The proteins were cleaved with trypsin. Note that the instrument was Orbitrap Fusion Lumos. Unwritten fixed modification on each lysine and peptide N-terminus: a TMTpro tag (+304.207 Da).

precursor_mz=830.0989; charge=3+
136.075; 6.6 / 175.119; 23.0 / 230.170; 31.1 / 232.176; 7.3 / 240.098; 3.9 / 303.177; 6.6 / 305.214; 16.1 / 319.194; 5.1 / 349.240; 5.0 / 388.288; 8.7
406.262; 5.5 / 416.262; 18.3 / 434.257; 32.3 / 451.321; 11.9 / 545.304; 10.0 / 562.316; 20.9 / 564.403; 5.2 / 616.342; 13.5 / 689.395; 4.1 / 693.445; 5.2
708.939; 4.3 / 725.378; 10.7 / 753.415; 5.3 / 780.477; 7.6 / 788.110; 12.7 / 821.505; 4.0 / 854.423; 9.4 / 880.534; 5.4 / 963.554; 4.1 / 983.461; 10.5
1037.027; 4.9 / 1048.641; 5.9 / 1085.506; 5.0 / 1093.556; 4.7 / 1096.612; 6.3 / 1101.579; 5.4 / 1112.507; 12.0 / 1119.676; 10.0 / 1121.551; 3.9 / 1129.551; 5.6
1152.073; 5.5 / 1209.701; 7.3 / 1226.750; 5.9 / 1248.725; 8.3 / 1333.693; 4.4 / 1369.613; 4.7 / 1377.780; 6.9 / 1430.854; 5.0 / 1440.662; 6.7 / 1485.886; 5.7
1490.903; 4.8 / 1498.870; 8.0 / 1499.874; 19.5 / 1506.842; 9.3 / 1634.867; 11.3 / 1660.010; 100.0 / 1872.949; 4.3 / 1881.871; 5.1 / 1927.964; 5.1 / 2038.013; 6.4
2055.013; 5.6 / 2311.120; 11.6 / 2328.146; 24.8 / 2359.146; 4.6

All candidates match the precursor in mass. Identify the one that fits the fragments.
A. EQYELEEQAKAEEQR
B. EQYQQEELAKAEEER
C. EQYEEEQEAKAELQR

Candidate C.

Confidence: near certain, 99%
Marked peaks:
m/z 434.26: b1
m/z 175.12: y1
m/z 562.32: b2
m/z 416.26: y3
m/z 305.21: cleaved tag
m/z 616.34: y5
m/z 1112.51: b6
m/z 1634.87: y11
m/z 725.38: b3
m/z 983.46: b5
m/z 1119.68: y7
m/z 545.30: y4
m/z 854.42: b4
m/z 1248.73: y8
m/z 136.08: imm(Y)
m/z 303.18: y2
m/z 2038.01: y14-NH3
m/z 1048.64: y6
m/z 2055.01: y14
m/z 406.26: a1
m/z 753.42: y10^2+
m/z 1037.03: b12^2+
m/z 1093.56: b13^2+
m/z 1369.61: b8
m/z 1872.95: b10